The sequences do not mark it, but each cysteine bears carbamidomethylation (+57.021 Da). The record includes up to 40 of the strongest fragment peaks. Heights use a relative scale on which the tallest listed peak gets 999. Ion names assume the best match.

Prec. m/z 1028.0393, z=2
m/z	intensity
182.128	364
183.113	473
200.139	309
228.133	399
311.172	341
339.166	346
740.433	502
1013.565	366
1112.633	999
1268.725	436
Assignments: 740.433 y7, 1013.565 y10 +TTA, 1112.633 y11 +V, 1268.725 y13 +GV, 228.133 b2 +QV, 339.166 b3-H2O, 200.139 a2
Top hit: QVETEEAGVVTTATASVNLK(+8) (fairly confident)
Mods: a heavy SILAC label on K20
Chemical formula: C80[13C]6H147N21[15N]2O34
Theoretical neutral mass: 2054.0623 Da
Bond coverage: 5 of 19
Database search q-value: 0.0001
Protein: PC4 and SFRS1-interacting protein (PSIP1, O75475)
Organism: Homo sapiens
Measured neutral mass: 2054.064 Da

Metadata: The sample comes from Homo sapiens. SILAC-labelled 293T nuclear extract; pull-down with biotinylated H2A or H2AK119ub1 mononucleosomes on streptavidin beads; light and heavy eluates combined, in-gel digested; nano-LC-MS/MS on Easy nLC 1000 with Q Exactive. Experimental condition: strain: HEK293T; material: nuclear extract pull-down; extract: mononucleosome pull-down, in-gel digest; bait: H2AK119ub1 mononucleosome and unmodified H2A mononucleosome mixed. enzyme=trypsin. MS/MS on Q Exactive, fragmentation by HCD.